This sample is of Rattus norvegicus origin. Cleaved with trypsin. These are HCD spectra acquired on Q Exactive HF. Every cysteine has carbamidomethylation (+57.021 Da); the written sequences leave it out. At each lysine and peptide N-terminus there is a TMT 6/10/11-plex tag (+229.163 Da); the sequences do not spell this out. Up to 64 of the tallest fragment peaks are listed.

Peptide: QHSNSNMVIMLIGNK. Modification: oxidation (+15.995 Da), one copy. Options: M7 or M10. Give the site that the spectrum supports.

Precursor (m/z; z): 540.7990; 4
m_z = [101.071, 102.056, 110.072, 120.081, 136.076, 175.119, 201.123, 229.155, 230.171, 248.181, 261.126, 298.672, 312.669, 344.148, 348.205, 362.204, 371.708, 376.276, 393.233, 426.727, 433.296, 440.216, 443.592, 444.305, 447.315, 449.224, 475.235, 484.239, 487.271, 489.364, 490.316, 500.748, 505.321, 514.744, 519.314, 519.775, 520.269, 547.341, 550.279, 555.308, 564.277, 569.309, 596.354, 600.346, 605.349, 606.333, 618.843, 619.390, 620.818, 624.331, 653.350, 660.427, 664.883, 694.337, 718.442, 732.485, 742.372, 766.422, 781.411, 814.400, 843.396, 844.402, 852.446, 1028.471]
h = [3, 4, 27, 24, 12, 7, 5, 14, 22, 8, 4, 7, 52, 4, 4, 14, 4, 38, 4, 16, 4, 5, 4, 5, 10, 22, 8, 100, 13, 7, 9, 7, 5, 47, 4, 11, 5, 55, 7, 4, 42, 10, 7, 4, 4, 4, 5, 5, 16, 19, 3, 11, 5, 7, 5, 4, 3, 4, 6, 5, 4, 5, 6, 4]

Site = M10; peptide = QHSNSNMVIM(+15.99)LIGNK. With the modification on M10 there is a fit to b7(2+) at 514.744, b8(2+) at 564.277 and b9(2+) at 620.818; with it on M7 there is not.

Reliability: 99%
Peak labels: {"101.07": "immonium Q", "110.07": "immonium H", "230.17": "whole tag", "376.28": "y1", "440.22": "b6-H2O(2+)", "449.22": "b6(2+)", "490.32": "y2", "514.74": "b7(2+)", "547.34": "y3", "564.28": "b8(2+)", "620.82": "b9(2+)", "660.43": "y4", "694.34": "b10(2+)", "742.37": "b11-NH3(2+)", "1028.47": "b7"}